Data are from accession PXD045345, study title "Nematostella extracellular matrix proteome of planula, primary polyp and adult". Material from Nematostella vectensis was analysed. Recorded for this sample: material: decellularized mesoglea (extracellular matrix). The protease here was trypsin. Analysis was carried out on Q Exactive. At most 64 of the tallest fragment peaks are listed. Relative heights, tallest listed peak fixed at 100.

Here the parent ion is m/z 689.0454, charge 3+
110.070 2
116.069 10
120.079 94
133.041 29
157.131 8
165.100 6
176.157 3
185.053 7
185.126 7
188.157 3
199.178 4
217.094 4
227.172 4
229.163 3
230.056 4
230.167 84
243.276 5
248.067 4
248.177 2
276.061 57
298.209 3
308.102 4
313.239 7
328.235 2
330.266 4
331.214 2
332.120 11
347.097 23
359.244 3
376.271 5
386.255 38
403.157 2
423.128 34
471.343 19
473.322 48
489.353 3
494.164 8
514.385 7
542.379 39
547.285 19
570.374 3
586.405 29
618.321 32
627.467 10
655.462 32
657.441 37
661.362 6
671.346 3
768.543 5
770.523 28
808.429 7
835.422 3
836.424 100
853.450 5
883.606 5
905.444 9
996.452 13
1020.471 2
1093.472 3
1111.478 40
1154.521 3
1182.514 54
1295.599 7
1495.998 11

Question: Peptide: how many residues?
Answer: Residues: 15.

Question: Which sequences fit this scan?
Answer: [TMT6plex]-TTDAAFC[Carbamidomethyl]DAILAIK[TMT6plex]P (99%)

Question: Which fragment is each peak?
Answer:
836.424,b6
120.079,imm. F
230.167,cleaved tag
276.061,internal C[Carbamidomethyl]D
1182.514,b9
473.322,y2
1111.478,b8
542.379,internal AIK[TMT6plex]
657.441,y4
423.128,internal FC[Carbamidomethyl]D
655.462,internal LAIK[TMT6plex]
618.321,b4
586.405,y3
133.041,imm. C(cam)
770.523,y5
347.097,internal C[Carbamidomethyl]DA
547.285,b3
471.343,internal IK[TMT6plex]
996.452,b7
116.069,y1
494.164,internal AFC[Carbamidomethyl]D
157.131,internal AI-CO
185.126,internal AI
808.429,y13-H2O++
1295.599,b10
883.606,y6
199.178,internal IL-CO
308.102,internal FC[Carbamidomethyl]
248.067,internal C[Carbamidomethyl]D-CO
227.172,internal IL
671.346,b5-H2O
1154.521,a9
298.209,internal AIL
1093.472,b8-H2O
331.214,b1

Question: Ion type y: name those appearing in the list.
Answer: y1, y2, y3, y4, y5 and y6.

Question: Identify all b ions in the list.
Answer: b1, b3, b4, b6, b7, b8, b9 and b10.

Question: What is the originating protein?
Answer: Acetylserotonin O-methyltransferase (NEMVEDRAFT_v1g179511, A7RLU9), residues 341 to 355.

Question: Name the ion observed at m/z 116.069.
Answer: The ion y1 gives the peak at m/z 116.069; it corresponds to the last residue (P), charge 1+.